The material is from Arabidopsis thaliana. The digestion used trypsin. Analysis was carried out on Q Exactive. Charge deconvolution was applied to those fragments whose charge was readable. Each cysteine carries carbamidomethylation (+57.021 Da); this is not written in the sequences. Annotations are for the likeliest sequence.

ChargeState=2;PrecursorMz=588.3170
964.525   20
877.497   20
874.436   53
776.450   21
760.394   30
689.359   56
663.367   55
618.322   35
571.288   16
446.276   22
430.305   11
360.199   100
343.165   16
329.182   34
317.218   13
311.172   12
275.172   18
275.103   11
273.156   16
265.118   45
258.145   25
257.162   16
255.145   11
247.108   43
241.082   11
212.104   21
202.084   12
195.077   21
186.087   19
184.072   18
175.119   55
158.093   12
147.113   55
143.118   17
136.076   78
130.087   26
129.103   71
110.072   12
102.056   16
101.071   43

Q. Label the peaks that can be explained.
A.
mz,ion
147.113,y(1) +K
275.172,y(2) +Q
663.367,y(6)
776.450,y(7) +I
877.497,y(8) +T
964.525,y(9) +S
212.104,b(2) +NP
129.103,y(1)-H2O
130.087,y(1)-NH3
257.162,y(2)-H2O
258.145,y(2)-NH3
195.077,b(2)-NH3
311.172,int(TVQ-H2O)
329.182,int(TVQ)
101.071,immonium Q

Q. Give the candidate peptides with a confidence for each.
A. NPSTISTTVQK (prob. 0.99)

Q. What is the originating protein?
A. TSA1-like protein (NAI2, Q9LSB4), residues 476 to 486 (not unique: other genes encoding it, 2).